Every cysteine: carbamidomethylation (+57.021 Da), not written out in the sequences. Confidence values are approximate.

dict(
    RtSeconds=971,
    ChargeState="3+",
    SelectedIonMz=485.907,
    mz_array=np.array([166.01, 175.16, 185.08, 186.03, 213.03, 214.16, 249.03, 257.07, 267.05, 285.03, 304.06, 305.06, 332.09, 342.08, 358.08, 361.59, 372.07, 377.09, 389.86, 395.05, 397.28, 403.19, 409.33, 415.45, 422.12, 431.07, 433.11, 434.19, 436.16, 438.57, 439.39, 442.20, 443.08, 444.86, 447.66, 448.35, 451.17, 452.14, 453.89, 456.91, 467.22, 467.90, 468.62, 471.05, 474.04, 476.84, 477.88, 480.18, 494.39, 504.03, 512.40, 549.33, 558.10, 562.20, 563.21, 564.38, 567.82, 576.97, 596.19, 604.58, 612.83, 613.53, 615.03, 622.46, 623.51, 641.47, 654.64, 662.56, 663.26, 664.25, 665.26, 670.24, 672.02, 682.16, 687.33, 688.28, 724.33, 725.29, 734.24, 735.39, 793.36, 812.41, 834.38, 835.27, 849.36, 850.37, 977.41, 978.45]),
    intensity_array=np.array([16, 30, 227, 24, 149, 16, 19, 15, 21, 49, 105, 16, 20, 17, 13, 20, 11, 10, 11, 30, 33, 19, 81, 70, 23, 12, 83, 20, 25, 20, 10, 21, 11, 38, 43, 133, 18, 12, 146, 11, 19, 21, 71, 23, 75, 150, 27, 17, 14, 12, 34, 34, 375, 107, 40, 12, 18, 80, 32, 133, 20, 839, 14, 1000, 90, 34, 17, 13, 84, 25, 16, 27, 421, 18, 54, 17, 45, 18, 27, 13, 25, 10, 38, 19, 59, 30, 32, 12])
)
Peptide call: IVEHKDATEEER
Reliability: secure, 99%
Modifications: none
Molecular formula: C60H98N18O24
Calculated monoisotopic mass: 1454.7001 Da
Share of listed intensity explained: 52%
Bond coverage: 11 of 11
Order not fixed by the main ion series: none
Annotated peaks: {"y10++": 622.46, "y11++": 672.02, "y9++": 558.10, "a2": 185.08, "b2": 213.03, "y4": 562.20, "y2": 304.06, "y5": 663.26, "y3": 433.11, "b10++": 576.97, "y7": 849.36, "b8++": 447.66, "y4 isotope": 563.21, "b9++": 512.40, "b11++": 641.47, "b7++": 397.28, "y8": 977.41, "y7 isotope": 850.37, "y1": 175.16, "y6": 734.24, "b7": 793.36, "y5 isotope": 664.25, "b6++": 361.59, "y5++": 332.09, "y3 isotope": 434.19, "y6 isotope": 735.39, "y8 isotope": 978.45}

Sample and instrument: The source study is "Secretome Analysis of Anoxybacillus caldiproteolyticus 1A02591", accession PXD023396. Sampled organism(s): Thermaerobacillus caldiproteolyticus. Conditions of this sample: strain: 1A02591; material: culture supernatant (secretome); medium: casein medium (0.3% casein, 0.2% yeast extract, artificial seawater, pH 7.5); time: 12 h growth at 55°C; extract: TCA/acetone precipitated proteins, trypsin digest; genome: JAEILW000000000. Proteins were cut into peptides with trypsin. Precursors were fragmented using CID; instrument: LTQ Orbitrap Elite. Fragment tolerance: 0.5 m/z.